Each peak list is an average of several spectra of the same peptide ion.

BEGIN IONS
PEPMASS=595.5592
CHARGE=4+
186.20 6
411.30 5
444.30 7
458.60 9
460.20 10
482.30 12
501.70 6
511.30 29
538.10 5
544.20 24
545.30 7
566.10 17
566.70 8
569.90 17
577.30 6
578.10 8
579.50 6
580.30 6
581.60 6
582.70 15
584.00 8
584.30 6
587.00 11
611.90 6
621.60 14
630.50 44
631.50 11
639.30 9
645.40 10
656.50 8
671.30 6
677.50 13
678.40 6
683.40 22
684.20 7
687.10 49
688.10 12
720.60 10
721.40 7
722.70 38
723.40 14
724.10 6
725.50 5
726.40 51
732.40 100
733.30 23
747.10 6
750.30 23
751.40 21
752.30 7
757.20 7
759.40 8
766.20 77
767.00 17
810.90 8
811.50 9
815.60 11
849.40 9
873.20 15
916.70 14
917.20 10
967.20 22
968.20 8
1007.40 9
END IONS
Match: GKFNTSDVSAIEKDKEGIQNAK (high, 99%)
Chemical formula: C101H167N29O37 | Calculated monoisotopic mass: 2378.2078 Da | Protein: Hexokinase-1 (Hk1, P05708) | Location: 332-353 | Organism: Rattus norvegicus
Marked peaks:
ion	m/z
b2	186.20
y8++	444.30
y12+++	458.60
y4	460.20
y13+++	482.30
y14+++	511.30
y15+++	544.20
y10++	566.10
y16+++	582.70
y6 or y11++	630.50
y18+++	645.40
y19+++ or b19+++	683.40
y12++	687.10
y13++	722.70
y20+++ or b7-H2O	732.40
b14++	747.10
b7	750.30
y7	759.40
y14++	766.20
b15++	810.90
y15++	815.60
b8	849.40
y16++	873.20
y17++	916.70
y18++	967.20
b10	1007.40

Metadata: The sample was prepared from Rattus norvegicus. These are CID spectra. Fragment masses are of low resolution, good to about 0.5 m/z.